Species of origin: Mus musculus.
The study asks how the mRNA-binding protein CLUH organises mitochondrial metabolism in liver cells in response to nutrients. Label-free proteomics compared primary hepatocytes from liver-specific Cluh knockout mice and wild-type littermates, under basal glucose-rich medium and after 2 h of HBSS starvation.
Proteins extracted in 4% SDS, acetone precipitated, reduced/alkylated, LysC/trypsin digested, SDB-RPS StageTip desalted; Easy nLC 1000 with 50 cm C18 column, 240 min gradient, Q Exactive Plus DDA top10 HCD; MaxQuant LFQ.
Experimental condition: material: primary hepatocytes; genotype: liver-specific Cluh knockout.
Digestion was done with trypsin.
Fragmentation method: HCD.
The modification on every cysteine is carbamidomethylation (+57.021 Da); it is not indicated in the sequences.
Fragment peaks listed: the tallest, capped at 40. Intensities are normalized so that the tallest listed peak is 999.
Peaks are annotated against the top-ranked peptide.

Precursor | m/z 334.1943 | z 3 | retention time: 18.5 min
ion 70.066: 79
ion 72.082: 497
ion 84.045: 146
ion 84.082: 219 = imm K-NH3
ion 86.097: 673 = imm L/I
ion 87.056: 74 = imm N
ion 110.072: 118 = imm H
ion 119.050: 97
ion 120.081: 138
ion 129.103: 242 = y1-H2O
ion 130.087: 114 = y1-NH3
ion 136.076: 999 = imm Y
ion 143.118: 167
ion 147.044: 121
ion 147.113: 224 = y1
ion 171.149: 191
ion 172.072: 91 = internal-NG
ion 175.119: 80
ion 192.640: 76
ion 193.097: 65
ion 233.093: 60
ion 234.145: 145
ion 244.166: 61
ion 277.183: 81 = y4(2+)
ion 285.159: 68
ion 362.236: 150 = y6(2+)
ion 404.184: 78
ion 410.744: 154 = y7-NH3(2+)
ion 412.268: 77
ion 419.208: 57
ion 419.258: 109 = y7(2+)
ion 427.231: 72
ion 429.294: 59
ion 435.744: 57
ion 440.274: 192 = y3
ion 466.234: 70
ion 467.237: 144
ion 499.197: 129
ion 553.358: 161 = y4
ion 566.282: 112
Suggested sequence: YNGLIHRK
Match confidence: 0.99
Lower-ranked matches: -
Modifications: none
Calculated mass: 999.5614 Da
Precursor mass error: -0.3 ppm
Explained intensity: 56%
Backbone bonds with an ion: 5 of 7
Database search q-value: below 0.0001
Protein: Large ribosomal subunit protein eL28 (Rpl28, P41105)
Location: 40-47
Observed mass: 999.561 Da